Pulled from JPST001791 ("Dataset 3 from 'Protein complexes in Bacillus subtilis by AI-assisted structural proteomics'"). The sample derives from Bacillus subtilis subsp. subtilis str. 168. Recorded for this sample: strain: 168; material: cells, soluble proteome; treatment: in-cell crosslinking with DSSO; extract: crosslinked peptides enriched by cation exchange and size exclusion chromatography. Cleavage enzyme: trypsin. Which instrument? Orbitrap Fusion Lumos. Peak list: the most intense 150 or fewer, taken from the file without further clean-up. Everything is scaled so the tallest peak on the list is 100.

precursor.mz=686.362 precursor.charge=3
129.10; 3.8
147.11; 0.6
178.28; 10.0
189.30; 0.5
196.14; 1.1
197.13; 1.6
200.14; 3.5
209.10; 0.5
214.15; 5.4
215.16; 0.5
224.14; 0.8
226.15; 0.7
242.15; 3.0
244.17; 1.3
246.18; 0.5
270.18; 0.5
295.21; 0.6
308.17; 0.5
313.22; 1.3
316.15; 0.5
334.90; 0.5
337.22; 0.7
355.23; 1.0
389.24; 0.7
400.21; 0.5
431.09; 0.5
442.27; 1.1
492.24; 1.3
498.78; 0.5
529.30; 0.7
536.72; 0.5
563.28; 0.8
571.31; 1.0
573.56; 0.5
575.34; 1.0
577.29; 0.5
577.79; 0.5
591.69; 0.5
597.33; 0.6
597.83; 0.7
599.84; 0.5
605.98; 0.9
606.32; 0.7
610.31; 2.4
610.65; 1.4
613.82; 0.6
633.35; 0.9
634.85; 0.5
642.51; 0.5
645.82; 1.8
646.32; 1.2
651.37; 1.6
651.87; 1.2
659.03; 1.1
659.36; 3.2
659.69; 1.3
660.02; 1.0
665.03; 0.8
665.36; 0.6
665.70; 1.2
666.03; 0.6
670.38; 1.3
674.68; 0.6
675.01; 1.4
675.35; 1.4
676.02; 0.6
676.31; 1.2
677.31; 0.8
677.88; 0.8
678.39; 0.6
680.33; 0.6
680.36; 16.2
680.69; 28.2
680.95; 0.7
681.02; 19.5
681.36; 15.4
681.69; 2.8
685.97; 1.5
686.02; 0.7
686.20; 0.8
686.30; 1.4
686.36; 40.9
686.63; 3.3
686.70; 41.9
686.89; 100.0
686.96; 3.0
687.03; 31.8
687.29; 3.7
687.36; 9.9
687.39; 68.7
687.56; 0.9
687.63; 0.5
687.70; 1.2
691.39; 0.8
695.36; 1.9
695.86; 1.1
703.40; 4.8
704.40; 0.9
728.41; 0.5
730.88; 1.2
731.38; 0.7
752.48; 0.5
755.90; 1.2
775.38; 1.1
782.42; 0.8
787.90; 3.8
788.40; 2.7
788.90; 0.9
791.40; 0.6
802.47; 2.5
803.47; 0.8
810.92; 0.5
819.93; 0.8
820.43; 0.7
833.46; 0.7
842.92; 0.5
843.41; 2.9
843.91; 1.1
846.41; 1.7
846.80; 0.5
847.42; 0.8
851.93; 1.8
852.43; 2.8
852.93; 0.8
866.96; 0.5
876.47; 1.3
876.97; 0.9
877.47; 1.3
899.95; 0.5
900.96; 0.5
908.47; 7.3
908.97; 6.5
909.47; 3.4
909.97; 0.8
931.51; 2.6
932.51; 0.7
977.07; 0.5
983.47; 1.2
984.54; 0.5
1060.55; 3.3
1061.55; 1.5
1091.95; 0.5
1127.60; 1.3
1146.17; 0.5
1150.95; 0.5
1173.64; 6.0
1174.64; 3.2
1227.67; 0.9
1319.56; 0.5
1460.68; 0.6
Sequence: QILQNAVHVAHAVGNNM[+15.9949]PK (confidence 99%)
Modifications: oxidation on M17
Formula: C88H145N29O26S
Share of listed intensity explained: 52%
Cleavages seen: 13 of 18
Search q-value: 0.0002
Protein match: Probable phosphate butyryltransferase (yqiS, P54530)
Residues: 151-169
Taxon: Bacillus subtilis
Observed mass: 2056.064 Da
Order not shown by the fragments: Q1-I2, V9-A10, G14-M17
Annotated peaks: y1 (147.11) | y2 (244.17) | y6 (676.31) | y7 (775.38) | y8 (846.41) | y9 (983.47) | y9^2 (492.24) | y11^2 (577.29) | y12^2 (645.82) | y13^2 (695.36) | y14^2 (730.88) | y15^2 (787.90) | y16^2 (851.93) | y17^2 (908.47) | y17^3 (605.98) | b2 (242.15) | b3 (355.23) | b5 (597.33) | b13^2 (691.39) | y1-H2O (129.10) | y2-H2O (226.15) | y8-CH4SO (782.42) | y12-CH4SO^2 (613.82) | y15-CH4SO^2 (755.90) | y16-CH4SO^2 (819.93) | y16-NH3^2 (843.41) | y17-CH4SO^2 (876.47) | y17-NH3^2 (899.95) | b2-H2O (224.14) | b3-H2O (337.22) | b11-NH3^2 (597.83) | b12-NH3^2 (633.35) | a2 (214.15) | parent-CH4SO^3 (665.03) | parent-H2O^3 (680.36) | parent-NH3^3 (680.69) | parent^3 (686.36) | AH internal (209.10) | AVH internal (308.17) | a2 isotope (215.16) | y11^2 isotope (577.79) | y17^3 isotope (606.32) | y12^2 isotope (646.32) | parent-CH4SO^3 isotope (665.36) | parent-CH4SO^3 2nd isotope (665.70) | parent-CH4SO^3 3rd isotope (666.03) | y6 isotope (677.31) | parent-NH3^3 isotope (681.02) | parent-NH3^3 2nd isotope (681.36) | parent-NH3^3 3rd isotope (681.69) | parent^3 isotope (686.70) | parent^3 2nd isotope (687.03) | parent^3 3rd isotope (687.36) | y13^2 isotope (695.86) | y14^2 isotope (731.38) | y15^2 isotope (788.40) | y15^2 2nd isotope (788.90) | y16-CH4SO^2 isotope (820.43) | y16-NH3^2 isotope (843.91) | y8 isotope (847.42) | y16^2 isotope (852.43) | y16^2 2nd isotope (852.93) | y17-CH4SO^2 isotope (876.97) | y17-CH4SO^2 2nd isotope (877.47) | y17^2 isotope (908.97) | y17^2 2nd isotope (909.47) | y17^2 3rd isotope (909.97)